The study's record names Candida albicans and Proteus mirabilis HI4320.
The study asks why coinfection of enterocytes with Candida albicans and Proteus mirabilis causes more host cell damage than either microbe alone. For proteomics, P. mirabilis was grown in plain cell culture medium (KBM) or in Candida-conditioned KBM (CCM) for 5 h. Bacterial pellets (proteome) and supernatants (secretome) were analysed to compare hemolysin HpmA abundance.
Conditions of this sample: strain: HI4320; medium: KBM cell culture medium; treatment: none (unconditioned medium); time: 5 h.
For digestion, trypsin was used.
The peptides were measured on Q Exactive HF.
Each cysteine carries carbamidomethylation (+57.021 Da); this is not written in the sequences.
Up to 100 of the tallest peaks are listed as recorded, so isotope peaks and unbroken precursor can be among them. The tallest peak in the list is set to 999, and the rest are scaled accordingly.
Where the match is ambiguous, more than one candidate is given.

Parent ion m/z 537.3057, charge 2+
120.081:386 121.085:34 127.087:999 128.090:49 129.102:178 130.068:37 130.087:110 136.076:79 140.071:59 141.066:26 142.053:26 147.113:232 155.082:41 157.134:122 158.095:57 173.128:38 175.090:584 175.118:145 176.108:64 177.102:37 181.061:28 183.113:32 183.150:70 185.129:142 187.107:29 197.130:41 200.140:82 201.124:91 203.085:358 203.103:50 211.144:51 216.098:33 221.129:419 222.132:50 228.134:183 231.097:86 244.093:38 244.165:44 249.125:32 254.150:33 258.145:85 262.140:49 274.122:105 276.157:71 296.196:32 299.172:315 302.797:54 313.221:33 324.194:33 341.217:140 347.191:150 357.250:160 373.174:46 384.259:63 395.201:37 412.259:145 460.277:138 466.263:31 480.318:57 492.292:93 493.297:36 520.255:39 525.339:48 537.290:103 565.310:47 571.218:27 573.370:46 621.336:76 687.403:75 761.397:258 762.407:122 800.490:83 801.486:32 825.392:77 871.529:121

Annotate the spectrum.
147.113: y1 +K
276.157: y2 +E
347.191: y3 +A
460.277: y4 +L
573.370: y5 +L
687.403: y6 +N
800.490: y7 +L
871.529: y8 +A
203.085: b2 +AM
274.122: b3 +A
129.102: y1-H2O
130.087: y1-NH3
258.145: y2-H2O
175.090: a2
299.172: int ALN
341.217: int LNL
412.259: int ALNL

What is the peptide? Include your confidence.
AMALNLLAEK (prob. 0.99)

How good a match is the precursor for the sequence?
Theoretical m/z 537.3048; mass error +1.7 ppm.